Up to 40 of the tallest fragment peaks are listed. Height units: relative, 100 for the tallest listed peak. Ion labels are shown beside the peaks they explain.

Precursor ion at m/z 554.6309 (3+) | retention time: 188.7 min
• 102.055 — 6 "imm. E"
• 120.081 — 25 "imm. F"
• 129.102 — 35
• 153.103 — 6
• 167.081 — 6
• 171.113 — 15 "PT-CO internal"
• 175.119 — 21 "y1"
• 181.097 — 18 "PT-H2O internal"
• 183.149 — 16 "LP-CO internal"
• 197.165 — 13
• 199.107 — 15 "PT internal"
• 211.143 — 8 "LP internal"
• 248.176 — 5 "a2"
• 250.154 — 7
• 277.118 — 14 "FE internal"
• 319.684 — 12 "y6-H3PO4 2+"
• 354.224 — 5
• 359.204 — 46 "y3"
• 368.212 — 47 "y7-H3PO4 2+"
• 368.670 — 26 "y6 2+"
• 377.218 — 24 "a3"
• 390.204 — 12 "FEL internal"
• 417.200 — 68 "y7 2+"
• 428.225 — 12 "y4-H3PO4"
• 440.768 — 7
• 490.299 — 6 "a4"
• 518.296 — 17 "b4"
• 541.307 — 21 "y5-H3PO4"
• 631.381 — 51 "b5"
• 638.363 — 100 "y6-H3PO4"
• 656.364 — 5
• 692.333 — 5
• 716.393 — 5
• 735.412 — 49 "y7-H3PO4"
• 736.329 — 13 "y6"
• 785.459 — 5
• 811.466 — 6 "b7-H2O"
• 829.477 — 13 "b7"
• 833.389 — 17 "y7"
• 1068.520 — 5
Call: KFELLPTPPLS(ph)PSR
Conf.: highly likely, 90%
Modified residues: phosphorylation on S11 | Theoretical neutral mass: 1660.8590 Da | Intensity explained: 87% | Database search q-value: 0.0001 | Residues whose order the peaks leave open: K1-L4, P6-T7, P9-S11, P12-S13

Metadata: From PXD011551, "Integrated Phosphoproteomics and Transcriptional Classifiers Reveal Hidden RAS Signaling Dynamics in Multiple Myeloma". Source species: Homo sapiens. Recorded for this sample: health: multiple myeloma; strain: AMO-1; extract: phosphopeptide enrichment (Fe3+-IMAC). The digest was prepared with trypsin. The peptide ions were fragmented by HCD; the mass spectrometer was Q Exactive Plus.